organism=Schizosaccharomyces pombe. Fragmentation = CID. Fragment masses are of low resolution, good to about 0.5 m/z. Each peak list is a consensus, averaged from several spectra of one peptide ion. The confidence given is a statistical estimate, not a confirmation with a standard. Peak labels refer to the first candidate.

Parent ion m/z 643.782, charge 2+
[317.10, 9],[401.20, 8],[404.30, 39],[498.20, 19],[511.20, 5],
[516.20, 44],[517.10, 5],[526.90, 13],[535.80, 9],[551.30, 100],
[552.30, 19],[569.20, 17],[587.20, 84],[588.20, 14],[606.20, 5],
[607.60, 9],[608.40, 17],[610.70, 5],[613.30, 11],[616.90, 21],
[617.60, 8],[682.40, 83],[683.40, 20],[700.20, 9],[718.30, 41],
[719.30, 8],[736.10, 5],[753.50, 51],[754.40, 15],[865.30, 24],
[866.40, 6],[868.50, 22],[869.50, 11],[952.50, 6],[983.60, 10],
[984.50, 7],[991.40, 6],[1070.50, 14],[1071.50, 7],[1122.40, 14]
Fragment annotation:
| m/z | ion |
|---|---|
| 404.30 | y4 |
| 551.30 | y5 |
| 682.40 | y6 |
| 753.50 | y7 |
| 868.50 | y8 |
| 983.60 | y9 |
| 1070.50 | y10 |
| 535.80 | y10^2 |
| 526.90 | y10-18^2 |
| 401.20 | b4-18 |
| 516.20 | b5-18 |
| 587.20 | b6-18 |
| 718.30 | b7-18 |
| 865.30 | b8-18 |
| 952.50 | b9-18 |
| 1122.40 | b11-18 |
| 517.10 | b5-18 M+1 |
| 552.30 | y5 M+1 |
| 588.20 | b6-18 M+1 |
| 683.40 | y6 M+1 |
| 719.30 | b7-18 M+1 |
| 754.40 | y7 M+1 |
| 866.40 | b8-18 M+1 |
| 869.50 | y8 M+1 |
| 984.50 | y9 M+1 |
| 1071.50 | y10 M+1 |
Match: ESSDDAMFSGLK, 99%
Modifications: none | Chemical formula: C53H83N13O22S | Calculated mass: 1285.5496 Da | Backbone bonds with an ion: 7 of 11 | Protein: Uncharacterized protein C458.02c (SPAC458.02c, Q9P3W6) | Position in protein: 340-351 | Species: Schizosaccharomyces pombe | Order not fixed by the main ion series: E1-S2, S9-K12